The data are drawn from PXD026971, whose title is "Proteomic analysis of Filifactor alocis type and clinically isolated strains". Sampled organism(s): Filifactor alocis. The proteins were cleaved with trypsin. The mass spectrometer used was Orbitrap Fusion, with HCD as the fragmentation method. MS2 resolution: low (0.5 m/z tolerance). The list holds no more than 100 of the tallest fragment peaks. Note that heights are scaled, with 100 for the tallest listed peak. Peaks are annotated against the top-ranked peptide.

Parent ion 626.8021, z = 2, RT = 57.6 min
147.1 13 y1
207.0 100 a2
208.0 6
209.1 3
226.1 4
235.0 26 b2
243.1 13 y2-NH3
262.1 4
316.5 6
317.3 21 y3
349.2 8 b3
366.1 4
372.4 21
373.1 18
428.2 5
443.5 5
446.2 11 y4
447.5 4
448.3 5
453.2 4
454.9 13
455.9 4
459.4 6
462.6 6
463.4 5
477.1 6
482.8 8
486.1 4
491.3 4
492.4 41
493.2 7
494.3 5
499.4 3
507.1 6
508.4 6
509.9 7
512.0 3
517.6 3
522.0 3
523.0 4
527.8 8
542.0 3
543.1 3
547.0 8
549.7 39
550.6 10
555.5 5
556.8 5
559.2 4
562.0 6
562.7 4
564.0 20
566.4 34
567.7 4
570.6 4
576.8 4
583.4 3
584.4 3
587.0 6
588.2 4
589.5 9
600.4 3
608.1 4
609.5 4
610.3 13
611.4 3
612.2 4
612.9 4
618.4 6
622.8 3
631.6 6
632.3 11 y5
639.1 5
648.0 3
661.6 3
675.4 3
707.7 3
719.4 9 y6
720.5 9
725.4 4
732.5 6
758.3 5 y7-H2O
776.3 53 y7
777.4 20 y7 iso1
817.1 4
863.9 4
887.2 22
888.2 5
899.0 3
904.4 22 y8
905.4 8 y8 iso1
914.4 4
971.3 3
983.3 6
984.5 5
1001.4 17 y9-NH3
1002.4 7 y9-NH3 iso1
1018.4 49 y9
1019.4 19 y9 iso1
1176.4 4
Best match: SFNQGSWEGLK
Probability: 99%
PTMs: none
Monoisotopic mass: 1251.5884 Da
Error: +1.0 ppm
Bonds covered: 8 of 10
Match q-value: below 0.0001
Organism: Filifactor alocis
Stretches of unproven order: S1-F2, G9-L10